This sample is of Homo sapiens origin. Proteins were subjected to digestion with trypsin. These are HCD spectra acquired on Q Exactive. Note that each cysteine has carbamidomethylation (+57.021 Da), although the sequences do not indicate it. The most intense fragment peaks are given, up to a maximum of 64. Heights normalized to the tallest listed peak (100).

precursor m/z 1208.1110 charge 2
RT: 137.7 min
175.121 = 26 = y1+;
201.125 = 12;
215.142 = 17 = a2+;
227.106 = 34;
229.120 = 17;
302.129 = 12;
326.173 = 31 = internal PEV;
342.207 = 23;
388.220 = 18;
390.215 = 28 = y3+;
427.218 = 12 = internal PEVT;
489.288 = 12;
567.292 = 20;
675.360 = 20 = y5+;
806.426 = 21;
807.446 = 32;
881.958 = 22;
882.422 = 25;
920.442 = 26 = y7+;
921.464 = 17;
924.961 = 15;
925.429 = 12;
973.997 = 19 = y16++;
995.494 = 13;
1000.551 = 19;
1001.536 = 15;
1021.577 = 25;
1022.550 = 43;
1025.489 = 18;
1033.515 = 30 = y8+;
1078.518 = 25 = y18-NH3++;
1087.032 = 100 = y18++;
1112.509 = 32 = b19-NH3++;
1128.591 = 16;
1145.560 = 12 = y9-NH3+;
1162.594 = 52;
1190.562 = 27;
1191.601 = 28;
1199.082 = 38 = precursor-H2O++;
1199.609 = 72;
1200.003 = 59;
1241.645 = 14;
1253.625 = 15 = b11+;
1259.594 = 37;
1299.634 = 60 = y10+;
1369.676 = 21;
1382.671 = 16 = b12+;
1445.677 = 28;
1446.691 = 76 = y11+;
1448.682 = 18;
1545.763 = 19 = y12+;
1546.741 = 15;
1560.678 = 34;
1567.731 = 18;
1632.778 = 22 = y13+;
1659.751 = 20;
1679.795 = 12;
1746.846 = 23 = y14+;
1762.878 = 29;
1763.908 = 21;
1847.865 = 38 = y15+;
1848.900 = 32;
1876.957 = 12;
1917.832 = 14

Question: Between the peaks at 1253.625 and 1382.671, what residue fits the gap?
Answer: Gap of 129.046 observed, consistent with residue mass 129.043 for glutamate (E).

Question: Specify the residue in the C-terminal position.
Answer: R, that is, arginine.

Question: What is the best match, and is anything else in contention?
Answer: ELPEVTNSVFHEINMWVSQR
Chance of being right: 99%

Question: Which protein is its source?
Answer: Monoglyceride lipase (MGLL, Q99685), residues 274 to 293.

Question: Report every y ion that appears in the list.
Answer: y1, y3, y5, y7, y8, y10, y11, y12, y13, y14, y15, y16 and y18.